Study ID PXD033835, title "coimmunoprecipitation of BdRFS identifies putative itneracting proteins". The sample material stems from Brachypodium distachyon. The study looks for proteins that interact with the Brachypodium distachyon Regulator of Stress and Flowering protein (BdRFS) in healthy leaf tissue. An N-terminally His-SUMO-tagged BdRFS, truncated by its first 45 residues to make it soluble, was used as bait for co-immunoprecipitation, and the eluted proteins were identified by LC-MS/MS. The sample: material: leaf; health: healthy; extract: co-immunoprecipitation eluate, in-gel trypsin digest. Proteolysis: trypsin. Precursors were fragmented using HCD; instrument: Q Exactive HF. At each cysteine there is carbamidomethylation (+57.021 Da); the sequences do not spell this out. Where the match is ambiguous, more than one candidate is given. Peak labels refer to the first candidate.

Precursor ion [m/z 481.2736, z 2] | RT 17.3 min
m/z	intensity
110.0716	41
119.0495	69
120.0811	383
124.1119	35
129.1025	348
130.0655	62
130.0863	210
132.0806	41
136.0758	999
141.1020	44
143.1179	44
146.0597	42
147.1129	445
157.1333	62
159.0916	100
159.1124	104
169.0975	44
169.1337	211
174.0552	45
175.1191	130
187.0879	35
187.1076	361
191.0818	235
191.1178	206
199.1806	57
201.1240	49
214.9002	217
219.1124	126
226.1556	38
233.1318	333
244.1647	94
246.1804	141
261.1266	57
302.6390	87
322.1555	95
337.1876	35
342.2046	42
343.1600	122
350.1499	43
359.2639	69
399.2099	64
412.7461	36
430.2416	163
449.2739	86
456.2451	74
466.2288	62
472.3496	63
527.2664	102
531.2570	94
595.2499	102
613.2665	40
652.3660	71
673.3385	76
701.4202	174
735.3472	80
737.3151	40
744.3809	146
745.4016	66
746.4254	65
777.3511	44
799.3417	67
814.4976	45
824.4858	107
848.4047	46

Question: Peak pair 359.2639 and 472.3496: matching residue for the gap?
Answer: The gap amounts to 113.0857; the matching residue is leucine or isoleucine (L/I) at residue mass 113.0841.

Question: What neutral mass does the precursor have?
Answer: Evaluating 2 × (m/z − 1.00728) gives 960.533 Da.

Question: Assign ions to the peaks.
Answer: y1 +K = 147.1129 | y2 +V = 246.1804 | y3 +L = 359.2639 | y4 +L = 472.3496 | y6 +ND = 701.4202 | y7 +L = 814.4976 | b2 +M[+15.9949]L = 261.1266 | y1-H2O = 129.1025 | y1-NH3 = 130.0863 | y6-H2O++ = 342.2046 | b6-CH4SO = 652.3660 | a2 = 233.1318 | p-CH4SO++ = 449.2739 | internal LND = 343.1600 | internal LNDL = 456.2451

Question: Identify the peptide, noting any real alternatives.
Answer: {"M[+15.9949]LNDLLVK": 0.99}

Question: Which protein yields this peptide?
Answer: Glutamate decarboxylase (LOC100831298, I1GNX4), residues 225 to 232.

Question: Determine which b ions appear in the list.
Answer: b2.